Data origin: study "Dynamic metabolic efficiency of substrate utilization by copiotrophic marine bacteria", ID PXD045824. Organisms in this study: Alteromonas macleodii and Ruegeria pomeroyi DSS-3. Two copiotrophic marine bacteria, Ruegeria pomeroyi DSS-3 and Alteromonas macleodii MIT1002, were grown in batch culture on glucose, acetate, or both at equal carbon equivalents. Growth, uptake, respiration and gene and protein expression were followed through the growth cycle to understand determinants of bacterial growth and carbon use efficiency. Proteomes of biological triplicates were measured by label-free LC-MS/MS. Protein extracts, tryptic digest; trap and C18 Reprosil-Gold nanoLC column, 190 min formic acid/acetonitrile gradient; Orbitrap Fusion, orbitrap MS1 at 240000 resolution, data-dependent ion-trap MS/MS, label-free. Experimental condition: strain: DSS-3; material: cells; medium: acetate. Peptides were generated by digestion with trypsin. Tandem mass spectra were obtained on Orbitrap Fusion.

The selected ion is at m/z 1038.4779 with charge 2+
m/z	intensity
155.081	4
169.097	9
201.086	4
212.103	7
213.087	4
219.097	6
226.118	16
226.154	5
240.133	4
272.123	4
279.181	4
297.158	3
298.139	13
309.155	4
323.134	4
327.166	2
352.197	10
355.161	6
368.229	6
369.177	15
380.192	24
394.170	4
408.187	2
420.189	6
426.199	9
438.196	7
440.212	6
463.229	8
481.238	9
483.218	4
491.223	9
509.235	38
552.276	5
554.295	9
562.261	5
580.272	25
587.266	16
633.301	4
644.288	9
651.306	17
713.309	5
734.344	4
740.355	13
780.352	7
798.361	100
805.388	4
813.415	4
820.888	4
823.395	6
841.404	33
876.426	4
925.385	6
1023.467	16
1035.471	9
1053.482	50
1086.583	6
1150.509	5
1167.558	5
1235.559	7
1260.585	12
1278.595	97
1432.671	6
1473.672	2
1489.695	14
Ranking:
- KPAAGEGETPDPQPGGPAEAAE - 0.90
Monoisotopic mass: 2074.9443 Da; Precursor mass error: -1.5 ppm; Intensity explained: 80%; Bonds covered: 10 of 21; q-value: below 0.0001; Source protein: DUF4167 domain-containing protein (SPO2459, Q5LQM9); Species: Ruegeria pomeroyi; Measured neutral mass: 2074.941 Da; Residues the ladder does not order: K1-P2, G5-E6, G7-E8, P10-D11, P12-Q13, P14-G15, P17-A20, A21-E22
Assigned peaks:
155.081	4	PG internal
169.097	9	PA internal
201.086	4	y2-H2O
212.103	7	PGG internal
213.087	4	PD internal
219.097	6	y2
226.118	16	PQ internal
226.154	5	b2
240.133	4	PAA internal
272.123	4	y3-H2O
279.181	4	b3-H2O
297.158	3	PAAG internal
298.139	13	PAE internal
309.155	4	PGGP internal
323.134	4	?
327.166	2	?
352.197	10	?
355.161	6	GPAE internal
368.229	6	b4
369.177	15	PAEA internal
380.192	24	PQPG internal
394.170	4	?
408.187	2	?
420.189	6	?
426.199	9	PAAGE internal
438.196	7	PDPQ internal
440.212	6	PAEAA internal
463.229	8	?
481.238	9	?
483.218	4	PAAGEG internal
491.223	9	?
509.235	38	PGGPAE internal
552.276	5	?
554.295	9	b6
562.261	5	?
580.272	25	?
587.266	16	y6
633.301	4	?
644.288	9	y7
651.306	17	?
713.309	5	?
734.344	4	?
740.355	13	b8
780.352	7	y9-H2O
798.361	100	y9
805.388	4	?
813.415	4	?
820.888	4	b18-NH3^2
823.395	6	b9-H2O
841.404	33	b9
876.426	4	?
925.385	6	?
1023.467	16	y11
1035.471	9	b11-H2O
1053.482	50	b11
1086.583	6	?
1150.509	5	?
1167.558	5	?
1235.559	7	y13
1260.585	12	b13-H2O
1278.595	97	b13
1432.671	6	b15
1473.672	2	?
1489.695	14	b16